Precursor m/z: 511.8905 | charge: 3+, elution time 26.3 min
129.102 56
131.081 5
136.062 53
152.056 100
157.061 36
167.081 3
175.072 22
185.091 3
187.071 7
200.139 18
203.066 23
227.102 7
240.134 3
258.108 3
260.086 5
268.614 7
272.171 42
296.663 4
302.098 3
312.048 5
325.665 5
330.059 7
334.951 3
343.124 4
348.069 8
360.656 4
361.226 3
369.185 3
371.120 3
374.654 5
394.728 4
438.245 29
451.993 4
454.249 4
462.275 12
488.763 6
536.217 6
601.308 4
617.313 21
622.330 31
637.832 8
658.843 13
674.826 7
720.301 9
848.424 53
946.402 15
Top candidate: SDGEAKPEPSPS[+79.9663]PR 99%
PTMs: phosphorylation on S12; Mass error: -0.7 ppm; Source protein: DNA (cytosine-5)-methyltransferase 1 (DNMT1, P26358); Taxon: Homo sapiens; Observed mass: 1532.650 Da; Order not shown by the fragments: S1-D2, E4-K6, P7-E8, P9-S10, P11-S12, P13-R14
Marked peaks: 167.081 (int PS-H2O), 175.072 (a2), 185.091 (int PS), 187.071 (int GE), 200.139 (int AK), 203.066 (b2), 227.102 (int PE), 258.108 (int GEA), 260.086 (b3), 268.614 (y4^2), 272.171 (y2), 302.098 (int DGE), 360.656 (y6^2), 371.120 (b4-H2O), 438.245 (y4-H3PO4), 488.763 (y9-H3PO4^2), 536.217 (y4), 617.313 (y12-H3PO4^2), 622.330 (y6-H3PO4), 674.826 (y13-H3PO4^2), 720.301 (y6), 848.424 (y8-H3PO4), 946.402 (y8)

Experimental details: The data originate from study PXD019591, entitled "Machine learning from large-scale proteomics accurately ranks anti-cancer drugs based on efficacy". The sample was obtained from Homo sapiens. Enzymatic digestion was performed using trypsin. Spectra were acquired on Q Exactive Plus.